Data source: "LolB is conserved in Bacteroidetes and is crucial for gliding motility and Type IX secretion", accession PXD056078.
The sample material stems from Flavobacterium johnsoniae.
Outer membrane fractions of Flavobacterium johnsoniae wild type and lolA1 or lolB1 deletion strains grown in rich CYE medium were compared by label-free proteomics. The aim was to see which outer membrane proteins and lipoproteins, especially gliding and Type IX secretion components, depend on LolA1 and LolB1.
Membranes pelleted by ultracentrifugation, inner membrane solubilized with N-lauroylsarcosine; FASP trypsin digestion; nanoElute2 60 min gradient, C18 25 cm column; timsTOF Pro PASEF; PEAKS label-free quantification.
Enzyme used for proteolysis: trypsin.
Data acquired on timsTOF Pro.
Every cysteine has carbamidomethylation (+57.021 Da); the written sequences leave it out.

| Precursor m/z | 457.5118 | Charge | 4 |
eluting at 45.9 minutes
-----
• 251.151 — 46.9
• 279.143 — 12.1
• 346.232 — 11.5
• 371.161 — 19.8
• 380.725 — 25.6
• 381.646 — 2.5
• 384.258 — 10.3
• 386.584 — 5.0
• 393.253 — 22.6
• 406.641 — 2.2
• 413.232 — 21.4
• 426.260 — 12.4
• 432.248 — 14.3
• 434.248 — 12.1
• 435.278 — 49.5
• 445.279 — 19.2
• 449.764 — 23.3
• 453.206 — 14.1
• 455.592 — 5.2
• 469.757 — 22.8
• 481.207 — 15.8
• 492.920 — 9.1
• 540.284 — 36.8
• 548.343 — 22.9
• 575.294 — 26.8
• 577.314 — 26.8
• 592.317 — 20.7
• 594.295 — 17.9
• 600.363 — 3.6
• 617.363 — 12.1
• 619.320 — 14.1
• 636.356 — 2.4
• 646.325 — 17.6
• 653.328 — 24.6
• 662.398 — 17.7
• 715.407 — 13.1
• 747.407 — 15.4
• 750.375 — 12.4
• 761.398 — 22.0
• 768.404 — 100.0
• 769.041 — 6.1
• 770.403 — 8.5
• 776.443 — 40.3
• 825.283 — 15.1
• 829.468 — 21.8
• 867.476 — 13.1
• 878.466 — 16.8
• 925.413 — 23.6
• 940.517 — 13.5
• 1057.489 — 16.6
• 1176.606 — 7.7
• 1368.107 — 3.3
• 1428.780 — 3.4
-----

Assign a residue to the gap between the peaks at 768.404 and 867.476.
The spacing of 99.072 matches valine (V), whose residue mass is 99.068.

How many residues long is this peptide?
The peptide has 16 residues.

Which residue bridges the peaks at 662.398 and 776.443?
The separation is 114.045, consistent with asparagine (N) at residue mass 114.043.

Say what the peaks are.
- 435.278: b4
- 469.757: y8^2
- 481.207: internal DLDH
- 540.284: y4
- 636.356: y5-NH3
- 662.398: b6
- 750.375: y6-H2O
- 761.398: b14-H2O^2
- 768.404: y6
- 770.403: b14^2
- 776.443: b7
- 867.476: y7

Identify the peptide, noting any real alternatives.
AIHILNNLAVDLDHLR
Chance of being right: 99%

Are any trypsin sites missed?
None present.

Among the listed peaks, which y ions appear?
y4, y6, y7 and y8.

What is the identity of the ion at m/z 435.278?
That peak, m/z 435.278, is b4: the first 4 residues (AIHI), charge 1+.